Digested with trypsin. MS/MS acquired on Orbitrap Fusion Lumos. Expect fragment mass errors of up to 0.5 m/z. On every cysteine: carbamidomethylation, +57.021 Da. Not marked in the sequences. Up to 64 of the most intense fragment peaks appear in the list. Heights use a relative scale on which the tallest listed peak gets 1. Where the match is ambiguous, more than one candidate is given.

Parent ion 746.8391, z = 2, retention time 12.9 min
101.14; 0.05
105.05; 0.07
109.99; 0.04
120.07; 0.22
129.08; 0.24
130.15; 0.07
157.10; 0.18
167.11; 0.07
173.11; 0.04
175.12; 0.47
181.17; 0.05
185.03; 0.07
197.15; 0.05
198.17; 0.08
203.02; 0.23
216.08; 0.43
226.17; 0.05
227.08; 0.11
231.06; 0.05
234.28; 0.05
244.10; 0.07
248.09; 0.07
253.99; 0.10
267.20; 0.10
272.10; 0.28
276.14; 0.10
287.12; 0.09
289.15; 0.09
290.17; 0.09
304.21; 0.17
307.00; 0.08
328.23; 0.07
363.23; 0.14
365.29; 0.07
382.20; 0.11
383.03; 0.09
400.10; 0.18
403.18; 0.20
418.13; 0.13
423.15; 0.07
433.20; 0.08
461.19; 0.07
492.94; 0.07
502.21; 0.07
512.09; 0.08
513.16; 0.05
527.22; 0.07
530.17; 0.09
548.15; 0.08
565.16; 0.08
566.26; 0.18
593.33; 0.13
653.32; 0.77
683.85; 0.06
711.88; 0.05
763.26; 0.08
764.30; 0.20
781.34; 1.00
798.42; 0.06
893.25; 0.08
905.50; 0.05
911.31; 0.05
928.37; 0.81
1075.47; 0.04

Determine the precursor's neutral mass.
1491.664 Da, calculated as (m/z − 1.00728) × 2.

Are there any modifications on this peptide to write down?
None to report.

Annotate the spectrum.
120.07	imm(F)
157.10	y1-H2O
175.12	y1
185.03	b2-H2O
203.02	b2
272.10	b3-H2O
289.15	y2-NH3
290.17	b3
400.10	b4-H2O
418.13	b4
548.15	b5-NH3
565.16	b5
593.33	y5
781.34	b7-H2O
911.31	y8-NH3
928.37	y8
1075.47	y9

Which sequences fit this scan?
SDSKFAYTGTEMR (99%)